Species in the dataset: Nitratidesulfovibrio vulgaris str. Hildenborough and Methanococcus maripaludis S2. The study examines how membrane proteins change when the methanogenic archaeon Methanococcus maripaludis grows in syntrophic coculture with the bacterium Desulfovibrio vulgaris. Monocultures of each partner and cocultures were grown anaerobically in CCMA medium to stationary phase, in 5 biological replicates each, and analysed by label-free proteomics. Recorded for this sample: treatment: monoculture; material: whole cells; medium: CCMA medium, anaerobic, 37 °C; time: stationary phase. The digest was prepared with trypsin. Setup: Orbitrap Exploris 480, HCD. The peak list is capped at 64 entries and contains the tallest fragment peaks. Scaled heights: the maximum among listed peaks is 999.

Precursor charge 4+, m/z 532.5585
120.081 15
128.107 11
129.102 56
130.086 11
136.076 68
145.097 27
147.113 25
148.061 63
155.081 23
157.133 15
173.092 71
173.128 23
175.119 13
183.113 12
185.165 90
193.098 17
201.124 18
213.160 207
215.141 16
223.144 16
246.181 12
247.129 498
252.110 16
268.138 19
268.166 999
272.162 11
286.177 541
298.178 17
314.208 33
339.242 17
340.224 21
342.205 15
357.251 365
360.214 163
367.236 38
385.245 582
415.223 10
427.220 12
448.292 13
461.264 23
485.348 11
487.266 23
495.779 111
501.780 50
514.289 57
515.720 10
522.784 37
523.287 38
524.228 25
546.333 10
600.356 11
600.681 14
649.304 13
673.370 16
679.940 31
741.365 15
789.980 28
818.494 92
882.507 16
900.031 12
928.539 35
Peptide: VTAGYGGYPRPLPGGAKPIKK
Probability: 90%
Mods: none
Protein match: Large ribosomal subunit protein eL42 (rpl44e, Q6LWK0)
Location: 43-63
Precursor neutral mass: 2126.205 Da
Fragment matches: y1 147.113; y4 485.348; y9++ 448.292; y13++ 679.940; y15++ 789.980; y16++ 818.494; y17++ 900.031; y17+++ 600.356; y18++ 928.539; b2 201.124; b3 272.162; y1-H2O 129.102; y1-NH3 130.086; b2-H2O 183.113; a2 173.128; immonium Y 136.076